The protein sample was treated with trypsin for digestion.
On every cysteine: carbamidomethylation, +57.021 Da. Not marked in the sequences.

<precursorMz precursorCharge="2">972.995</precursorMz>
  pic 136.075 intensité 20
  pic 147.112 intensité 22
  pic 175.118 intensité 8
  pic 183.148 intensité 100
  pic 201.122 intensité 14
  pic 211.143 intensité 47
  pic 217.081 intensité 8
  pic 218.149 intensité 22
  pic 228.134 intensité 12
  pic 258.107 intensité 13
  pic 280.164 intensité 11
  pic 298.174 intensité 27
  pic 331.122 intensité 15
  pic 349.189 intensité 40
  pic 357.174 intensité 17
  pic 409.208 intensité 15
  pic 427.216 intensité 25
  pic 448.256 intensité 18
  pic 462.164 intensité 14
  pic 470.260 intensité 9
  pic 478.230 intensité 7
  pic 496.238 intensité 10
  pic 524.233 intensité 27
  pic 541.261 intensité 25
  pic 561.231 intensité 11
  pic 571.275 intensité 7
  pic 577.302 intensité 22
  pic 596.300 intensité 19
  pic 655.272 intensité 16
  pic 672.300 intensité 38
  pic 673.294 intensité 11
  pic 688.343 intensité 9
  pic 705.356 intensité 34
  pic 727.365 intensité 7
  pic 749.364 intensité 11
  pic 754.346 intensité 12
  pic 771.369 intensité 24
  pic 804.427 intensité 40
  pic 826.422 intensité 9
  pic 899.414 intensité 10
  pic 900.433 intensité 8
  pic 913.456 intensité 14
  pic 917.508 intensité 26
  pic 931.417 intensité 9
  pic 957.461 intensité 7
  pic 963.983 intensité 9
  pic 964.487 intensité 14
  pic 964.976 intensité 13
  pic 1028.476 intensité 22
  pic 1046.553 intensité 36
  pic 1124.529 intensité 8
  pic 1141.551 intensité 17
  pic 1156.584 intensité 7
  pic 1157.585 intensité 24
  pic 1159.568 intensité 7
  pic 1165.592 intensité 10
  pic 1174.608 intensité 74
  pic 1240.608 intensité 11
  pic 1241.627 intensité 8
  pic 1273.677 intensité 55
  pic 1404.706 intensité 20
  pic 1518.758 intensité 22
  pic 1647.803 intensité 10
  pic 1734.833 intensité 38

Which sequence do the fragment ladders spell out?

Neutral precursor mass: 1943.975 Da, from m/z 972.995 at charge 2+.

The y series goes from the C-terminus, and its starting value is water plus a proton (19.018):
y1 147.112: +128.094 = K
y2 218.149: +71.037 = A
y3 349.189: +131.040 = M
y4 448.256: +99.067 = V
y5 577.302: +129.046 = E
y6 705.356: +128.054 = Q
y7 804.427: +99.071 = V
y8 917.508: +113.081 = L/I
y9 1046.553: +129.045 = E
y10 1174.608: +128.055 = Q
y11 1273.677: +99.069 = V
y12 1404.706: +131.029 = M
y13 1518.758: +114.052 = N
y14 1647.803: +129.045 = E
y15 1734.833: +87.030 = S
Whole peptide (MH+) minus the last y ion: 210.15 = maybe L/I + P; order not shown

With a proton (1.007) as the starting point, the b ladder from the N-terminus reads:
b2 211.143: +210.136 = maybe L/I + P; order not shown
b3 298.174: +87.031 = S
b4 427.216: +129.042 = E
b5 541.261: +114.045 = N
b6 672.300: +131.039 = M
b7 771.369: +99.069 = V
b9 1028.476: +257.107 = maybe A + W, or E + Q; order not shown
b10 1141.551: +113.075 = L/I
b11 1240.608: +99.057 = V

Partial sequence: [210.136]SENMVQELVQEVMAK. I and L are not distinguished.

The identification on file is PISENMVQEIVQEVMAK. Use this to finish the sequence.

- PI: calculated 210.137, observed 210.136
The peptide's calculated mass is 1943.970 Da.

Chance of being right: 99%
Assigned peaks:
y1	147.112
a2	183.148
y2-NH3	201.122
b2	211.143
int SE	217.081
y2	218.149
int VQ	228.134
int QE	258.107
b3-H2O	280.164
b3	298.174
int SEN	331.122
y3	349.189
int VQE	357.174
b4-H2O	409.208
b4	427.216
y4	448.256
int SENM	462.164
int VQEI	470.260
b5-NH3	524.233
b5	541.261
y5	577.302
b6-NH3	655.272
b6	672.300
y6	705.356
b7-NH3	754.346
b7	771.369
y7	804.427
y8	917.508
precursor-H2O 2+	963.983
precursor-H2O 2+ isotope	964.487
b9	1028.476
y9	1046.553
b10-NH3	1124.529
b10	1141.551
y10-NH3	1157.585
y10	1174.608
b11	1240.608
y11	1273.677
y12	1404.706
y13	1518.758
y14	1647.803
y15	1734.833